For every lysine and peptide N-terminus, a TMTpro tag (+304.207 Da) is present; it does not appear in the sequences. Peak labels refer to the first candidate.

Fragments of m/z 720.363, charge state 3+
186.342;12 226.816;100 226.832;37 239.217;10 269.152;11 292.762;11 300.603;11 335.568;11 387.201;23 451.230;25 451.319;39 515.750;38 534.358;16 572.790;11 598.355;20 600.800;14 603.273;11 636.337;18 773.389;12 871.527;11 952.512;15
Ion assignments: 451.319 y1 +K | 598.355 y2 +M(ox) | 636.337 b3 +EMA | 773.389 b4 +H | 387.201 b4^2+ | 451.230 b5^2+ +Q | 515.750 b6^2+ +E | 600.800 b8^2+ +LG | 534.358 y2-CH4SO | 952.512 y6-CH4SO
Best hit: EMAHQELGM(ox)DVM(ox)K
Posterior probability: 0.99
Modifications: oxidation on M9 and oxidation on M12; Calculated mass: 2158.0718 Da; Explained intensity: 48%; Bond coverage: 7 of 12; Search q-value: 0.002; From protein: Translation initiation factor IF-3 (infC, Q6MMK9); Taxon: Bdellovibrio bacteriovorus; Precursor neutral mass: 2158.067 Da; Order not shown by the fragments: E1-A3, L7-G8, M9-V11

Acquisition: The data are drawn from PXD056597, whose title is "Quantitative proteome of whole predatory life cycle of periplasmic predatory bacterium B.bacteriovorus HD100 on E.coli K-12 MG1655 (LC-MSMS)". In terms of species, the sample is from Bdellovibrio bacteriovorus HD100. Protease for the digest: trypsin. Run on Orbitrap Fusion Lumos.